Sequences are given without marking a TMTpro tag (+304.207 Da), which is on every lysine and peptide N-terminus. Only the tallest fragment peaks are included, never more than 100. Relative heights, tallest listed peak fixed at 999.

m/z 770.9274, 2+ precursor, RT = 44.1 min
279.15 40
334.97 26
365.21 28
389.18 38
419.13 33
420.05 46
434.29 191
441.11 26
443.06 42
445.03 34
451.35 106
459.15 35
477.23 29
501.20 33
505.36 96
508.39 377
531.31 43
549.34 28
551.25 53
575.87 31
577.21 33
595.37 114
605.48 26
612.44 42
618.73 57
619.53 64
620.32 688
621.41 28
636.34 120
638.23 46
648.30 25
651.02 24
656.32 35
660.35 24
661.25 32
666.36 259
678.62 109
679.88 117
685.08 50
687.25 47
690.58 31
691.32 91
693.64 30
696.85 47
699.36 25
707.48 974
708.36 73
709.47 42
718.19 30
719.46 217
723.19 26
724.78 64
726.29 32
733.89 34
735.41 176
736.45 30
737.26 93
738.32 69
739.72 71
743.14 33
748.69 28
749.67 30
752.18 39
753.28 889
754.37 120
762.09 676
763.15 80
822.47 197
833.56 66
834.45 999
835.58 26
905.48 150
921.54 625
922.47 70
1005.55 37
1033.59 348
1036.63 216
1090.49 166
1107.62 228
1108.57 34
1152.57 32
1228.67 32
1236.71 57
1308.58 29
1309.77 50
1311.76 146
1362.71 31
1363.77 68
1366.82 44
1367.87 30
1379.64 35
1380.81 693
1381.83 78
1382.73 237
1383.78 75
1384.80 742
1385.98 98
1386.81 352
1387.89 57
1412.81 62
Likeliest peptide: EADVDAQGK
Probability: 99%
Mods: only the fixed ones
Monoisotopic mass: 1539.8390 Da
Source protein: Ankyrin 2, isoform U (Ank2, M9MRX4)
Residues: 558-566
Organism: Drosophila melanogaster
Observed mass: 1539.840 Da
Fragment matches: b5 (834.45); y4 (707.48); b3 (620.32); precursor-H2O(2+) (762.09); y6 (921.54); y2 (508.39); b7 (1033.59); y8 (1107.62); b4 (719.46); y7 (1036.63); y5 (822.47); b1 (434.29); b8 (1090.49); b6 (905.48); y3 (636.34); y1 (451.35); b2 (505.36); y4 iso1 (708.36); y6 iso1 (922.47); a7 (1005.55); y8 iso1 (1108.57); a2 (477.23); b3 iso1 (621.41); b5 iso1 (835.58)

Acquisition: organism=Drosophila melanogaster. Streptavidin pull-down of biotinylated proteins from larval brains, on-bead LysC/trypsin digestion, TMTpro labelling, high-pH reversed-phase fractionation; nanoLC C18 on Orbitrap Fusion Lumos, data-dependent SPS-MS3 reporter quantitation. The sample: material: larval brain; extract: streptavidin pull-down of biotinylated proteins. The enzyme used for digestion was trypsin. Mass spectrometer: Orbitrap Fusion Lumos. Fragmentation method: CID. Fragment tolerance: 0.5 m/z.